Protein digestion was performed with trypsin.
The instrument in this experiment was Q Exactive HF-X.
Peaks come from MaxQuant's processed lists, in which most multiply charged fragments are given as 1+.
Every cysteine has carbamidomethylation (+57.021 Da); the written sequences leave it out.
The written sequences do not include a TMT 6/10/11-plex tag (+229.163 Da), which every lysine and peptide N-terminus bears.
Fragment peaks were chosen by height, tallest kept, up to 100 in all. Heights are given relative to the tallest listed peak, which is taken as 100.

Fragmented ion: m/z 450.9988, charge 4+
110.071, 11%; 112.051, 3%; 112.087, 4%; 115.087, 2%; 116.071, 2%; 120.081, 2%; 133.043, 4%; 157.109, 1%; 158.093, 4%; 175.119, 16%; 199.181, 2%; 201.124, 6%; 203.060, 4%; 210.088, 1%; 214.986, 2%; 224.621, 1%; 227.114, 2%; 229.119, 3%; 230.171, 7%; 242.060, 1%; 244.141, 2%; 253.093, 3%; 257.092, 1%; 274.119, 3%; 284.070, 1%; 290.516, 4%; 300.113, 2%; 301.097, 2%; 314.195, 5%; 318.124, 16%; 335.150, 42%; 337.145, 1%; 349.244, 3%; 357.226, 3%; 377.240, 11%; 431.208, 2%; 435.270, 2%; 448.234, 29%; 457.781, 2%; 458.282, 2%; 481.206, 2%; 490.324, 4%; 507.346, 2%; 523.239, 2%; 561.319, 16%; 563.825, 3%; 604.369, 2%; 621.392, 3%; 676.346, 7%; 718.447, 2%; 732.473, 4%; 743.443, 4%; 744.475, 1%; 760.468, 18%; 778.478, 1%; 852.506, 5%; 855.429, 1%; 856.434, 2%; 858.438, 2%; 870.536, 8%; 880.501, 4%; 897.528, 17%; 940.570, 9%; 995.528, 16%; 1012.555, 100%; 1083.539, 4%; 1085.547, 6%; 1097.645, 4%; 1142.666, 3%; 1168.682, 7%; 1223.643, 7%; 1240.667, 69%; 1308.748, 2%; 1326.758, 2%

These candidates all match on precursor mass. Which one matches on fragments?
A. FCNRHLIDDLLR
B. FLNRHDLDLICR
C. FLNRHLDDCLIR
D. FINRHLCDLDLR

Choose B, FLNRHDLDLICR.

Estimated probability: 99%
Labelled peaks: [(110.071, "H immonium"), (112.087, "R-17 immonium"), (120.081, "F immonium"), (133.043, "C(cam) immonium"), (157.109, "y1-18"), (158.093, "y1-17"), (175.119, "y1"), (201.124, "internal DL-28"), (224.621, "y3^2"), (229.119, "internal DL"), (230.171, "whole tag"), (253.093, "internal HD"), (318.124, "y2-17"), (335.150, "y2"), (349.244, "a1"), (377.240, "b1"), (431.208, "y3-17"), (448.234, "y3"), (481.206, "internal HDLD"), (490.324, "b2"), (523.239, "internal NRHD"), (561.319, "y4"), (604.369, "b3"), (676.346, "y5"), (732.473, "a4"), (743.443, "b4-17"), (760.468, "b4"), (880.501, "b5-17"), (897.528, "b5"), (995.528, "b6-17"), (1012.555, "b6"), (1223.643, "b8-17"), (1240.667, "b8")]